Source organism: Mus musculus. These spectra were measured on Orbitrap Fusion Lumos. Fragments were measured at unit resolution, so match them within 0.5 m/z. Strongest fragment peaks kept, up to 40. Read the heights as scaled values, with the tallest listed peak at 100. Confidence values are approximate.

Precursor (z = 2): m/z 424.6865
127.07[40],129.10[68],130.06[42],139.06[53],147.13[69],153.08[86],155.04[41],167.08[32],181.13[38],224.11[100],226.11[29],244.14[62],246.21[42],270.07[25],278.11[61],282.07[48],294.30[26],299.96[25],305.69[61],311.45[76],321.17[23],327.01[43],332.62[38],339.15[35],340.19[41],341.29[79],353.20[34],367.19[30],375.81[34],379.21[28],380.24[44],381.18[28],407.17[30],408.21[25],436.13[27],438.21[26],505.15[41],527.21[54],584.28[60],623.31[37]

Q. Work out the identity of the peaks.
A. y1 +K 147.13, y2 +V 246.21, y5 +SGH 527.21, y6 +G 584.28, y7^2+ +P 341.29, y1-18 129.10, b2-98 167.08, b3-98 224.11, b6-98 505.15, a3 294.30, a5 438.21, precursor-98^2+ 375.81

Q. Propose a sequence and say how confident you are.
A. S[Phospho]PGSGHVK
Probability correct: 98%

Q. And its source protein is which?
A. Tripartite motif-containing protein 2 (Trim2, Q9ESN6), residues 440 to 447.

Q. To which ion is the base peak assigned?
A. The signal at m/z 224.11 is annotated b3-98: the first 3 residues (SPG), charge 1+ after loss of phosphoric acid.

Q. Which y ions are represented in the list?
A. y1, y2, y5, y6 and y7.

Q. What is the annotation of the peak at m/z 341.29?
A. Assignment for m/z 341.29: y7^2+, i.e. the last 7 residues (PGSGHVK), charge 2+.